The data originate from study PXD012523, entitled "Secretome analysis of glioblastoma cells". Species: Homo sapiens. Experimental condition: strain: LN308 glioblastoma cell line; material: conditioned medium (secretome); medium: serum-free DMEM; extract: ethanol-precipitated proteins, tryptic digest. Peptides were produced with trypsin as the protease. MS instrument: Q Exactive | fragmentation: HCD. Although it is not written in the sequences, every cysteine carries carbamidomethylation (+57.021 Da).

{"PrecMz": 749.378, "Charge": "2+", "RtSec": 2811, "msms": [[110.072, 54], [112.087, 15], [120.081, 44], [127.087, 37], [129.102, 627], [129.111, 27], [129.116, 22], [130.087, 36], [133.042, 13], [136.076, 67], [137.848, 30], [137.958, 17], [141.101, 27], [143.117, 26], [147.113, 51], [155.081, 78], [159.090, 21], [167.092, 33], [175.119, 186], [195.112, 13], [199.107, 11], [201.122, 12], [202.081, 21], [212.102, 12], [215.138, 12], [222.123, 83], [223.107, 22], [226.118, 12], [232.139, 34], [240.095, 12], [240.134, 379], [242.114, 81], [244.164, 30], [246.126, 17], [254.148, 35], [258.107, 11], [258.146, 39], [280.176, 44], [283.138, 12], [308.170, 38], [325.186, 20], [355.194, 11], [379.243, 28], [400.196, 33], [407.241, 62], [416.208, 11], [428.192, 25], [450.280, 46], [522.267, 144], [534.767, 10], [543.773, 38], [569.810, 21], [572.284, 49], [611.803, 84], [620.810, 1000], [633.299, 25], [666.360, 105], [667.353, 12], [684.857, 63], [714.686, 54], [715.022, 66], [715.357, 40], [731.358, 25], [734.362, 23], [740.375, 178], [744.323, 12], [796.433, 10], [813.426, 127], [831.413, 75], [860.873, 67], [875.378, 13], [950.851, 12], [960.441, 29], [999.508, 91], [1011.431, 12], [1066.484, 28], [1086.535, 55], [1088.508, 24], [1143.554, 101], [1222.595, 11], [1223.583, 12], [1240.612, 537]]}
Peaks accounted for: 175.119: y1 +R; 450.280: y3 +FK; 666.360: y5 +SE; 813.426: y6 +F; 999.508: y7 +W; 1086.535: y8 +S; 543.773: y8^2; 1143.554: y9 +G; 572.284: y9^2; 1240.612: y10 +P; 620.810: y10^2; 684.857: y11^2 +K; 258.146: b2 +EK; 355.194: b3 +P; 534.767: y8-H2O^2; 1222.595: y10-H2O; 1223.583: y10-NH3; 611.803: y10-H2O^2; 240.134: b2-H2O; 740.375: precursor-H2O^2; 127.087: int PG-CO; 155.081: int PG; 242.114: int PGS; 428.192: int PGSW; 112.087: immonium R-NH3; 120.081: immonium F; 159.090: immonium W
Shortlist:
1) EKPGSWFSEFKR (0.99)
Mods: none; Formula: C70H100N18O19; Monoisotopic mass: 1496.7412 Da; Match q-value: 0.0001; Source protein: Collagen alpha-1(XI) chain (COL11A1, P12107); Position in protein: 1666-1677; Taxon: Homo sapiens; Measured neutral mass: 1496.741 Da; Residues whose order the peaks leave open: S8-E9, F10-K11